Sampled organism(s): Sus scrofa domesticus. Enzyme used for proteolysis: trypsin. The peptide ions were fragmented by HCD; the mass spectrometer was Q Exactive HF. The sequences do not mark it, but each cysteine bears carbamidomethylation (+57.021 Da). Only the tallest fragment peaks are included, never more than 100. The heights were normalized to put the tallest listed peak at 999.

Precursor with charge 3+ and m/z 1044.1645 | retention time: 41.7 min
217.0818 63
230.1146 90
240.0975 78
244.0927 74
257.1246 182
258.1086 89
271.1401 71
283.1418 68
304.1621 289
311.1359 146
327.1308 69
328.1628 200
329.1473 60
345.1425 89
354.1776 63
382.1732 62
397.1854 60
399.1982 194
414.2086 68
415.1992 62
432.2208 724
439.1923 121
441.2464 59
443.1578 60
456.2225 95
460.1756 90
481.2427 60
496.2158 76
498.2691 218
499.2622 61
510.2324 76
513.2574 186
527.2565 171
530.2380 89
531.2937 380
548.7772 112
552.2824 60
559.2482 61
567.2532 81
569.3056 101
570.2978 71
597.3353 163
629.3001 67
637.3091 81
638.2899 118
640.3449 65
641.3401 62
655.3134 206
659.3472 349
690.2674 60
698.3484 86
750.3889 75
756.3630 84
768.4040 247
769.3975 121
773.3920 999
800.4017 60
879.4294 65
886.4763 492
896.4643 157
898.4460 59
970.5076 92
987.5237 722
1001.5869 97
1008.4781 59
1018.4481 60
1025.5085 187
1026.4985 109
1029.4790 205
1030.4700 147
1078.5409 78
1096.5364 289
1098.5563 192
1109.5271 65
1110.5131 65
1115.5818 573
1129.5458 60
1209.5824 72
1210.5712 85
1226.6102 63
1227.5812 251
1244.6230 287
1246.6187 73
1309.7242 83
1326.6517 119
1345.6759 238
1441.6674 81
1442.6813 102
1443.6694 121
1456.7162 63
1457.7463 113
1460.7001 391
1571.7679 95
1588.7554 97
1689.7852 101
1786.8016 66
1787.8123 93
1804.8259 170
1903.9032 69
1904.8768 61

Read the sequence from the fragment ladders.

Precursor (3+) at m/z 1044.1645: neutral mass 3129.472 Da.

Here is the y series, read from the C-terminus and starting from water plus a proton (19.018):
y2 304.1621: +285.1443 = maybe E + R, or V + W; order not shown
y3 432.2208: +128.0587 = Q
y4 531.2937: +99.0729 = V
y5 659.3472: +128.0535 = Q
y6 773.3920: +114.0448 = N
y7 886.4763: +113.0843 = L/I
y8 987.5237: +101.0474 = T
y9 1115.5818: +128.0581 = Q
y10 1244.6230: +129.0412 = E
y11 1345.6759: +101.0529 = T
y12 1460.7001: +115.0242 = D
y13 1588.7554: +128.0553 = Q
y15 1804.8259: +216.0705 = maybe D + T, or E + S; order not shown
y16 1903.9032: +99.0773 = V
Gap from the last y ion to MH+: 1226.58 = an unresolved gap

Here is the b series, read from the N-terminus and starting from a proton (1.007):
b 257.1246: +256.1173 = maybe Q + Q
b 328.1628: +71.0382 = A
b 399.1982: +71.0354 = A
b 527.2565: +128.0583 = Q
b 655.3134: +128.0569 = maybe Q, or A + G; order not shown
b 768.4040: +113.0906 = L/I
b 896.4643: +128.0603 = Q
b 1025.5085: +129.0442 = E
b 1096.5364: +71.0279 = A
b 1227.5812: +131.0448 = M
b 1326.6517: +99.0705 = V
b 1441.6674: +115.0157 = D

The complement of y 1588.7554 lies 101.06 from b 1441.6674: T

The steps fix [gap 256.1173]AAQ[gap 128.0569]LQEAMVDTQDTEQTLNQVQ[gap 285.1443], where a mass stands for residues that they leave open. Read L as L or I.

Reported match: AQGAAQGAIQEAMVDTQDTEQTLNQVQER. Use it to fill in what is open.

The gap of 256.1173 is AQG, calculated 256.117.
The gap of 128.0569 is GA, calculated 128.059.
The gap of 285.1443 is ER, calculated 285.144.
The peptide's calculated mass is 3129.463 Da.

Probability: 0.99
Matched peaks: y(2) 304.1621, y(3) 432.2208, y(4) 531.2937, y(5) 659.3472, y(6) 773.3920, y(7) 886.4763, y(8) 987.5237, y(9) 1115.5818, y(10) 1244.6230, y(11) 1345.6759, y(12) 1460.7001, y(13) 1588.7554, y(15) 1804.8259, y(16) 1903.9032, b(3) 257.1246, b(4) 328.1628, b(5) 399.1982, b(6) 527.2565, b(8) 655.3134, b(9) 768.4040, b(10) 896.4643, b(11) 1025.5085, b(12) 1096.5364, b(13) 1227.5812, b(14) 1326.6517, b(15) 1441.6674, y(3)-H2O 414.2086, y(3)-NH3 415.1992, y(5)-H2O 641.3401, y(6)-NH3 756.3630, y(8)-NH3 970.5076, y(9)-NH3 1098.5563, y(10)-H2O 1226.6102, y(12)-H2O 1442.6813, y(12)-NH3 1443.6694, y(15)-H2O 1786.8016, y(15)-NH3 1787.8123, b(3)-NH3 240.0975, b(4)-NH3 311.1359, b(5)-NH3 382.1732, b(6)-NH3 510.2324, b(7)-NH3 567.2532, b(8)-H2O 637.3091, b(8)-NH3 638.2899, b(9)-H2O 750.3889, b(10)-NH3 879.4294, b(11)-NH3 1008.4781, b(12)-H2O 1078.5409, b(13)-H2O 1209.5824, a(6) 499.2622, int. DT 217.0818, int. TQ 230.1146, int. QD 244.0927, int. QE 258.1086, int. AAQ 271.1401, int. DTQ-H2O 327.1308, int. QEA 329.1473, int. DTQ 345.1425